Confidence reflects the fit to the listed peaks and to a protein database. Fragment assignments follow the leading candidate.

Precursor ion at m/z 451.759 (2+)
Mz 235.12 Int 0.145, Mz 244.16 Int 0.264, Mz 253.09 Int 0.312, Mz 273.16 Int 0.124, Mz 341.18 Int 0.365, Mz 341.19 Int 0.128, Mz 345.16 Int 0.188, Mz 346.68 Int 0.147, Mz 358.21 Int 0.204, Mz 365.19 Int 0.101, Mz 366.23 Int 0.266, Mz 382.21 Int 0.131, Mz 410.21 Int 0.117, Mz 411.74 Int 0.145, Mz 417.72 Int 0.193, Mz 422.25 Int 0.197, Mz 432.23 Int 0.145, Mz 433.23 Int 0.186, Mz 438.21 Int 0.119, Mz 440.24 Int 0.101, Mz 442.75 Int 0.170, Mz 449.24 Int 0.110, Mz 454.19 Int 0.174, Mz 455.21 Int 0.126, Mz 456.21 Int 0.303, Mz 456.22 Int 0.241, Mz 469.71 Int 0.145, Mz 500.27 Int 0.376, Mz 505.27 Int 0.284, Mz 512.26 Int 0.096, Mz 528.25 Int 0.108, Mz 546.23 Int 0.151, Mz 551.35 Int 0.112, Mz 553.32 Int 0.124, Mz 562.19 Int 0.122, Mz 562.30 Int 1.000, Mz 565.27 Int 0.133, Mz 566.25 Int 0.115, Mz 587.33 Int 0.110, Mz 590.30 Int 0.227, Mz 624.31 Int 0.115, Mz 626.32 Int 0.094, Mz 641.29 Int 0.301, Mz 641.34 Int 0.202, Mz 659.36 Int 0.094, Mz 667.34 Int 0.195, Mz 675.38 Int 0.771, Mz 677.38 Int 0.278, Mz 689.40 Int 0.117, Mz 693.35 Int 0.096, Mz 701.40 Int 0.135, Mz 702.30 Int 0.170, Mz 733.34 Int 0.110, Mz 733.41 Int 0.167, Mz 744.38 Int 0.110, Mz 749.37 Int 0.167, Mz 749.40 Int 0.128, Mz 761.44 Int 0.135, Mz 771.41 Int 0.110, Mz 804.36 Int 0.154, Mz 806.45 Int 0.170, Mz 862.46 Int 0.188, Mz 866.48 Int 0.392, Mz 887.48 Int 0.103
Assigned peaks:
- 244.16: y2
- 341.18: y3-NH3
- 358.21: y3
- 442.75: precursor-H2O++
- 505.27: y4
- 562.30: y5
- 641.34: b6-H2O
- 659.36: b6
- 675.38: y6
Top candidate: QVLGFNPK
Estimated probability: 99%
Molecular formula: C42H67N11O11
Explained intensity: 27%
From protein: Polysaccharide biosynthesis protein (BKM63_02995, A0A1J7CBR6)
Location: 330-337
Organism: Flavobacterium johnsoniae
Neutral mass: 901.503 Da
Stretches of unproven order: Q1-V2, P7-K8

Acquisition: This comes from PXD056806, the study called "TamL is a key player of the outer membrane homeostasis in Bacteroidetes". The specimen is from Flavobacterium johnsoniae. Conditions of this sample: medium: CYE medium. Digestion protease: trypsin. Source instrument: timsTOF Pro.